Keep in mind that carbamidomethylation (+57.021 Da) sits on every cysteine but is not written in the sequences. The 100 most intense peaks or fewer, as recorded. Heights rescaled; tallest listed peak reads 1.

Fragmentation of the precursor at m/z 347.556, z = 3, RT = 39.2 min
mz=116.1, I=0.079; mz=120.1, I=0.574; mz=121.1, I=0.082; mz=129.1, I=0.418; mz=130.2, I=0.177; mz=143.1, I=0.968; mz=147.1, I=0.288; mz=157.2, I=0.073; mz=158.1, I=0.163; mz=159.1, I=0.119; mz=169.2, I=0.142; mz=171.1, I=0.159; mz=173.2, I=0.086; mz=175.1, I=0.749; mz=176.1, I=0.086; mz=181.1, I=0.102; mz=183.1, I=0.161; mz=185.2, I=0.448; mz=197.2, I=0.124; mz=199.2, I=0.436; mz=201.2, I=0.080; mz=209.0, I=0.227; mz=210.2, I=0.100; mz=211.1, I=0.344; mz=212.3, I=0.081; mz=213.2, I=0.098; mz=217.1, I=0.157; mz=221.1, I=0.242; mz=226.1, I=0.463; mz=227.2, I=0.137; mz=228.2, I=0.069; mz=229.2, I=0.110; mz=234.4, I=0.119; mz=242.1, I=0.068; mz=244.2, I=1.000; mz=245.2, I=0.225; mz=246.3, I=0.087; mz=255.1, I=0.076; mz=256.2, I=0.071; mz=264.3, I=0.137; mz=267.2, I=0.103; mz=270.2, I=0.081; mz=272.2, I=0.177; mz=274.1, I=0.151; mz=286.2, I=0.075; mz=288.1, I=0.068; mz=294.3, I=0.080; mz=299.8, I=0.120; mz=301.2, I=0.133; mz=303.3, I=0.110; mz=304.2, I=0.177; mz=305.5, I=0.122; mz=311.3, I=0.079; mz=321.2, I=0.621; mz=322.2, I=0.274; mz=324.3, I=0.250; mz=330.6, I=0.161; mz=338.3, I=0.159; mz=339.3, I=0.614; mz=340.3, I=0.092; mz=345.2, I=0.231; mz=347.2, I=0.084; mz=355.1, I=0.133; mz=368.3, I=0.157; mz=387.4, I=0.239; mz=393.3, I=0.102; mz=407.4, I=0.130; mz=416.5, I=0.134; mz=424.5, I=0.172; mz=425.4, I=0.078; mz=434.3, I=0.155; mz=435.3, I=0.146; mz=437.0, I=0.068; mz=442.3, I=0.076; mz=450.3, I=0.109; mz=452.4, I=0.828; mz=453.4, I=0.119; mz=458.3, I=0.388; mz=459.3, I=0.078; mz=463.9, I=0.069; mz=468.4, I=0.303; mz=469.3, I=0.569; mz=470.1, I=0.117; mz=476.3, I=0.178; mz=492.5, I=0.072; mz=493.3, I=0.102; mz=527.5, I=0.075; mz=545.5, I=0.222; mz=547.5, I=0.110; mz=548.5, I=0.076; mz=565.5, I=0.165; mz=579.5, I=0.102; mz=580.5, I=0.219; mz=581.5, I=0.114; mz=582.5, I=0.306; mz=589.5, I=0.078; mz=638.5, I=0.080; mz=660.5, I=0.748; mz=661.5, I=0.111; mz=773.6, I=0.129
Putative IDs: {"KPLILMTPK": "99%"}
Calculated monoisotopic mass: 1039.6464 Da | Matched intensity: 25% | Backbone bonds with an ion: 7 of 8 | Neutral mass: 1039.646 Da
Peak labels:
  129.1 y_1-H2O
  147.1 y_1
  226.1 b_2
  244.2 y_2
  286.2 y_5-H2O^2
  311.3 a_3
  321.2 b_3-H2O
  339.3 b_3
  345.2 y_3
  452.4 b_4
  453.4 b_4+i
  476.3 y_4
  565.5 b_5

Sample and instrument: The sample was taken from Methylorubrum extorquens PA1. Experimental condition: strain: PA1; material: bacterial cells. Digested with trypsin. The peptide ions were fragmented by HCD; the mass spectrometer was Orbitrap Fusion. Expect fragment mass errors of up to 0.5 m/z.